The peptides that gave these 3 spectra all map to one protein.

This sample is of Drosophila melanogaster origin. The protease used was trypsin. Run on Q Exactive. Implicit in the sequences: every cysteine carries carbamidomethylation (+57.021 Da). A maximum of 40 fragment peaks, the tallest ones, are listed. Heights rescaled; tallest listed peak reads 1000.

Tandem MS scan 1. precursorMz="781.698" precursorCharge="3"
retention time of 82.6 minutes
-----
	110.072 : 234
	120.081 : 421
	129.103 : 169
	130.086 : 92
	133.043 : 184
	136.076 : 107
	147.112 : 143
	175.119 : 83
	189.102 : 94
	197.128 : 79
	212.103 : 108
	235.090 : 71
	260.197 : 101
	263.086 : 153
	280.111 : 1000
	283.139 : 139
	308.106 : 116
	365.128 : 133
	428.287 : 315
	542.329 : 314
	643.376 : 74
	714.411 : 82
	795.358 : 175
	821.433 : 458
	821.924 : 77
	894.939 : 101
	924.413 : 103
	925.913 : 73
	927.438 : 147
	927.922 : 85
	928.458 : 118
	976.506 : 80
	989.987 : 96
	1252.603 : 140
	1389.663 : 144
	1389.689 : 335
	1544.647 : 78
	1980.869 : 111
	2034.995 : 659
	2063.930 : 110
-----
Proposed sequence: CFGNNTFIHFEDFATPNALK
Confidence: near certain, 98%
Alternative assignments: none found
Fragment ions:
immonium H: 110.072
immonium F: 120.081
y1-H2O: 129.103
y1-NH3: 130.086
a1: 133.043
y1: 147.112
int PN: 212.103
y2: 260.197
a2: 280.111
int PNA: 283.139
b2: 308.106
b3: 365.128
y5: 542.329
y6: 643.376
y7: 714.411
y9: 976.506
y17++: 989.987
y11: 1252.603
y12: 1389.689

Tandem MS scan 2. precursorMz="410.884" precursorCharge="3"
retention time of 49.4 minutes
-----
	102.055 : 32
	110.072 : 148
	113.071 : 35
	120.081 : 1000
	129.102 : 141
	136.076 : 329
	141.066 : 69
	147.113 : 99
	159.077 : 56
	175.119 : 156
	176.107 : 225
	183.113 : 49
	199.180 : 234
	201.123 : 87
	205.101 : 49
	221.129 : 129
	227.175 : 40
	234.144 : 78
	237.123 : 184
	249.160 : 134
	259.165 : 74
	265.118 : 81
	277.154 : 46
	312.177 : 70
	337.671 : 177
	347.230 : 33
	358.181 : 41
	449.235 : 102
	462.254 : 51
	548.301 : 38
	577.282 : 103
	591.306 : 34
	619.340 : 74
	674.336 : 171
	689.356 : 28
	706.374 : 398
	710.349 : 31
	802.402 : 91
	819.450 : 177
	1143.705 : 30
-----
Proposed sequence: FTYLSAVHHR
Confidence: near certain, 99%
Alternative assignments: none found
Fragment ions:
immonium H: 110.072
immonium F: 120.081
immonium Y: 136.076
int SA-H2O: 141.066
int SA: 159.077
y1: 175.119
int LS-H2O: 183.113
int LS: 201.123
a2: 221.129
int TY-CO: 237.123
int YL-CO: 249.160
int TY: 265.118
int YL: 277.154
y2: 312.177
y3: 449.235
y4: 548.301
y5: 619.340
y6-NH3: 689.356
y6: 706.374
y7: 819.450

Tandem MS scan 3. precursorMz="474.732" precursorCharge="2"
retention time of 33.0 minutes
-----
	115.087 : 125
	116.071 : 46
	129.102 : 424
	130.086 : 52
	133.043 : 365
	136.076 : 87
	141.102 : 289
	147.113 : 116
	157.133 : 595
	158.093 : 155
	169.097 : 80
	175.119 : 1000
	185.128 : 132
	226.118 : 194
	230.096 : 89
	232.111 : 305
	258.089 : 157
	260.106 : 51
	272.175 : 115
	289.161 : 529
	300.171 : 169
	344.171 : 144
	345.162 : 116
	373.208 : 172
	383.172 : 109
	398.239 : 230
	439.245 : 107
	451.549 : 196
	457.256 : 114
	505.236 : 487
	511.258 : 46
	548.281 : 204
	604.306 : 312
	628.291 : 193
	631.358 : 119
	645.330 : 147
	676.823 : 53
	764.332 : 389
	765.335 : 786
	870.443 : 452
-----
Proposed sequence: AICVTDGGR
Confidence: near certain, 99%
Alternative assignments: none found
Fragment ions:
immonium C(cam): 133.043
a2: 157.133
y1-NH3: 158.093
y1: 175.119
b2: 185.128
y3: 289.161
b3: 345.162
y5: 505.236
y6: 604.306
y7: 764.332

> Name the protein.
Malic enzyme like-2, isoform A (Menl-2, A1ZAF6).

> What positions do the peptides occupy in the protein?
FTYLSAVHHR (95-104), AICVTDGGR (170-178), CFGNNTFIHFEDFATPNALK (258-277).

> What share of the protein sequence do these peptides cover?
Covered: 39 of 600 residues = 6%.